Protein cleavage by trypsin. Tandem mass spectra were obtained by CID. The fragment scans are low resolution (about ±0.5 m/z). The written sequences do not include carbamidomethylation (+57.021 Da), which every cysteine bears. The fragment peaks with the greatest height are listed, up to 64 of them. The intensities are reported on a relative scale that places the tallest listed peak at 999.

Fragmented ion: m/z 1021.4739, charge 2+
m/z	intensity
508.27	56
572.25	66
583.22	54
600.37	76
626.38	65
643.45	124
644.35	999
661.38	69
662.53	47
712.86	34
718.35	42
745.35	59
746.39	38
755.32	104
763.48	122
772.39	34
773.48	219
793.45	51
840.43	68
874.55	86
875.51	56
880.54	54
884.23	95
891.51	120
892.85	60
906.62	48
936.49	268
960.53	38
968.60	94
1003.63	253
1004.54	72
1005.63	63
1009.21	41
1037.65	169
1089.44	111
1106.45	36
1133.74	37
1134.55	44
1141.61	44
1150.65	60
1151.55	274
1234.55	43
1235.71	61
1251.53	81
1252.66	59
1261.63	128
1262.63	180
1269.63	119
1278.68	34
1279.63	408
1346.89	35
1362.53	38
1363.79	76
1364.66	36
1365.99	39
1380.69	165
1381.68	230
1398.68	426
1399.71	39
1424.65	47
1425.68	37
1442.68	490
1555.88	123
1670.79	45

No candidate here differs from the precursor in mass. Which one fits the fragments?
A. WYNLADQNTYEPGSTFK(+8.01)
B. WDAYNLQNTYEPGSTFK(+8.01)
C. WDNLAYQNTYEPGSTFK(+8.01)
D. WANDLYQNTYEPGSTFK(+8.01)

D, namely WANDLYQNTYEPGSTFK(+8.01). b and y ion matches: 12 for A, 12 for B, 14 for C and 17 for D.

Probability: 99%
Annotated peaks: 583.22 b5-17; 600.37 b5; 626.38 y6-18; 644.35 y6; 745.35 b6-18; 763.48 b6; 773.48 y7; 874.55 b7-17; 875.51 b7-17 isotope; 884.23 y15-18(2+); 891.51 b7; 936.49 y8; 1037.65 y9; 1089.44 b9-17; 1106.45 b9; 1133.74 y10-18; 1134.55 y10-17; 1151.55 y10; 1251.53 b10-18; 1261.63 y11-18; 1262.63 y11-17; 1269.63 b10; 1279.63 y11; 1380.69 b11-18; 1381.68 b11-17; 1398.68 b11; 1399.71 b11 isotope; 1424.65 y12-18; 1442.68 y12; 1555.88 y13; 1670.79 y14